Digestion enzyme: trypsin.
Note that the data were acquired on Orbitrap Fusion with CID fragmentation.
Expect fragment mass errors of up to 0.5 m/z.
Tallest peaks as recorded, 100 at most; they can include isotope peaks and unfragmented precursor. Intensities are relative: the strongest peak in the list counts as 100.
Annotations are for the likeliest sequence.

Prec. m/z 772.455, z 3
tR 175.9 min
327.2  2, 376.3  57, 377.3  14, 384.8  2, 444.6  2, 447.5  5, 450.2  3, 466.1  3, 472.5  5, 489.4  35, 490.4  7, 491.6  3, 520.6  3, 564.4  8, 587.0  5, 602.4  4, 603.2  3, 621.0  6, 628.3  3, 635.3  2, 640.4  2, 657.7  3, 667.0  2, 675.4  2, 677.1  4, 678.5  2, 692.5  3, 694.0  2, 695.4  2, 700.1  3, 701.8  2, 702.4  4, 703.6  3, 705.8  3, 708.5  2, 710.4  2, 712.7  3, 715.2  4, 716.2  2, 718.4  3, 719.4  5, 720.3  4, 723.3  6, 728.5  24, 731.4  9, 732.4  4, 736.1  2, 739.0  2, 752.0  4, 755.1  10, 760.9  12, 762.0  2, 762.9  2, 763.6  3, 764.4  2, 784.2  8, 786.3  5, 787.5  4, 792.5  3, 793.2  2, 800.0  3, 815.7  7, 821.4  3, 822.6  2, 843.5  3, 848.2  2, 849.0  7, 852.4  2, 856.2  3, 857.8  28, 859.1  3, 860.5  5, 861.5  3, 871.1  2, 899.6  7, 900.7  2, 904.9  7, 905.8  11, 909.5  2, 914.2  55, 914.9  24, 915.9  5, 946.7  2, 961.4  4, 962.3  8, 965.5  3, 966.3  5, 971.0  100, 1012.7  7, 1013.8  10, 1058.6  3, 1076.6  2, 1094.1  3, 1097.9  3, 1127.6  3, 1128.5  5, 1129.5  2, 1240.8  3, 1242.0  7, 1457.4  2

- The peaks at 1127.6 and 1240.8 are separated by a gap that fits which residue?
  For a gap of 113.2, the match is leucine or isoleucine (L/I), with residue mass 113.1.

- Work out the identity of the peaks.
  376.3: y1 | 377.3: y1 isotope | 489.4: y2 | 490.4: y2 isotope | 564.4: b9^2 | 602.4: y3 | 628.3: b4 | 728.5: b12^2 | 731.4: y4 | 732.4: y4 isotope | 843.5: y5-NH3 | 857.8: b14^2 | 860.5: y5 | 861.5: y5 isotope | 899.6: b7 | 900.7: b7 isotope | 914.2: b15^2 | 971.0: b16^2 | 1058.6: y7-NH3 | 1127.6: b9 | 1240.8: b10

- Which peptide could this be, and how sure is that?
  [TMT6plex]-GVELSALLDLNTEELIK[TMT6plex]
Chance of being right: 99%
Runners-up: none

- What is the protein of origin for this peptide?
  40S ribosomal protein S15-3 (PAPYR_5395, A0ABQ8UHZ8), residues 37 to 53.

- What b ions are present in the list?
  b4, b7, b9, b10, b12, b14, b15 and b16.